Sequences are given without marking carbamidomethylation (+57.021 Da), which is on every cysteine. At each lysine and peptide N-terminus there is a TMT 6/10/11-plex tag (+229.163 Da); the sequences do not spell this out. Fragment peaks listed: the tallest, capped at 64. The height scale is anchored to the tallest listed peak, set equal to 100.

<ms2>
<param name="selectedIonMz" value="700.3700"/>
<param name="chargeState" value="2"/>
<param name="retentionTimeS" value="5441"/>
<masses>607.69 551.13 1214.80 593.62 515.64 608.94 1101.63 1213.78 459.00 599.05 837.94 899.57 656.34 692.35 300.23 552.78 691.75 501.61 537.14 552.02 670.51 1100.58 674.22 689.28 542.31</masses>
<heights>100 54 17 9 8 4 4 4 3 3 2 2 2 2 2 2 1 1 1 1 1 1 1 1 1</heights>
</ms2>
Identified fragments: 300.23 -> y3+ | 459.00 -> b5++ | 515.64 -> b6++ | 551.13 -> b7++ | 607.69 -> b8++ | 1100.58 -> b7+ | 1213.78 -> b8+
Best hit: FCHQNLALPA
Probability correct: 99%
Modifications: only the fixed ones; Formula: C60[13C]4H99N16[15N]O16S; Precursor mass error: -1.9 ppm; Bonds covered: 4 of 9; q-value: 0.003; Termini: one end was not made by the enzyme

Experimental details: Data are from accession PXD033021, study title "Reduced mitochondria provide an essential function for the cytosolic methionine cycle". The sample was obtained from Paratrimastix pyriformis. Sample conditions: material: cells; tmt channels: differential centrifugation subcellular fractions (LOPIT). The protease here was trypsin. Peptides were fragmented with CID and the spectra were recorded on Orbitrap Fusion. MS2 resolution: low (0.5 m/z tolerance).